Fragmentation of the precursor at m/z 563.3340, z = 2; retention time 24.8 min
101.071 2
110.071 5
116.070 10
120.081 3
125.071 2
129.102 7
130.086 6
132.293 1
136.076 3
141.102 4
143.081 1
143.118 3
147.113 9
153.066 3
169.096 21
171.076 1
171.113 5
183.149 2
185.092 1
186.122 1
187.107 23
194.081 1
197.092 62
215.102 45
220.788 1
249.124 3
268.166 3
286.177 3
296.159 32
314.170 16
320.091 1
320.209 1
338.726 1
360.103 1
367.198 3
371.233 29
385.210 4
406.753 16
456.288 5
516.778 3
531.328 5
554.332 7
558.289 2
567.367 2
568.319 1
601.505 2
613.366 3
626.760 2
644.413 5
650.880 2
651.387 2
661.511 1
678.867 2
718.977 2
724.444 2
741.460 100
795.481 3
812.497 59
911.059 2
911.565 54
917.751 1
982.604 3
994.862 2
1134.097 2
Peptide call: [+42.0106]-TAVAPIERVK - 99%
Modified residues: acetylation on the N-terminus
Theoretical neutral mass: 1124.6554 Da
Neutral mass: 1124.653 Da
Fragment ions: 116.070 a1 | 129.102 y1-18 | 130.086 y1-17 | 141.102 AP-28 internal | 143.118 AV-28 internal | 147.113 y1 | 169.096 AP internal | 171.113 AV internal | 187.107 a2 | 197.092 b2-18 | 215.102 b2 | 268.166 VAP internal | 286.177 a3 | 296.159 b3-18 | 314.170 b3 | 367.198 b4-18 | 371.233 y6^2 | 385.210 b4 | 406.753 y7^2 | 456.288 y8^2 | 531.328 y4 | 554.332 precursor-18^2 | 644.413 y5 | 741.460 y6 | 812.497 y7 | 911.565 y8 | 982.604 y9

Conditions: Sample organism: Homo sapiens. Cleavage enzyme: trypsin. Fragmentation technique: HCD.